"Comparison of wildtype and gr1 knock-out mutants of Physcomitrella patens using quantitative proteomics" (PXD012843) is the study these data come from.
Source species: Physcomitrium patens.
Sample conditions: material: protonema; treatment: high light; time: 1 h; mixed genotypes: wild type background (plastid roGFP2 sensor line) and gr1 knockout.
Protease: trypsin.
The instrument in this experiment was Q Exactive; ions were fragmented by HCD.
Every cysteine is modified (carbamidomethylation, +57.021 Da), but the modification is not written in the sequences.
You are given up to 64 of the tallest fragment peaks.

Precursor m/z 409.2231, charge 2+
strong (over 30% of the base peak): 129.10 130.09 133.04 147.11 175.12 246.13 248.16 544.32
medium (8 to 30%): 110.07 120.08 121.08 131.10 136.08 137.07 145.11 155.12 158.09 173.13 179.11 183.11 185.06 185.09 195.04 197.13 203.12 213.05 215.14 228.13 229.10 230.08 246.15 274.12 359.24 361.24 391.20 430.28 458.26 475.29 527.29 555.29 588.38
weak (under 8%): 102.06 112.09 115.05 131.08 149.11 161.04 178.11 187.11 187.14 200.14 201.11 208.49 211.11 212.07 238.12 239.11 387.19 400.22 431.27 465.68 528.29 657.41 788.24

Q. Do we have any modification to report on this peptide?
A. No reportable modification.

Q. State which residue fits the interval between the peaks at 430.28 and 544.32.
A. A residue mass of 114.04, that of asparagine (N), matches the observed gap of 114.04.

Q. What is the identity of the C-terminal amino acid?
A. Arginine, i.e. R.

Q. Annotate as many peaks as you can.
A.
* 175.12 = y(1)
* 246.15 = y(2)
* 359.24 = y(3)
* 430.28 = y(4)
* 544.32 = y(5)
* 657.41 = y(6)
* 274.12 = b(2)
* 158.09 = y(1)-NH3
* 527.29 = y(5)-NH3
* 133.04 = a(1)
* 246.13 = a(2)
* 400.22 = prec-H2O^2+
* 112.09 = Imm-R-NH3

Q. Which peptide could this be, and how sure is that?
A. CLNALAR
Probability correct: 98%
Not ruled out: none close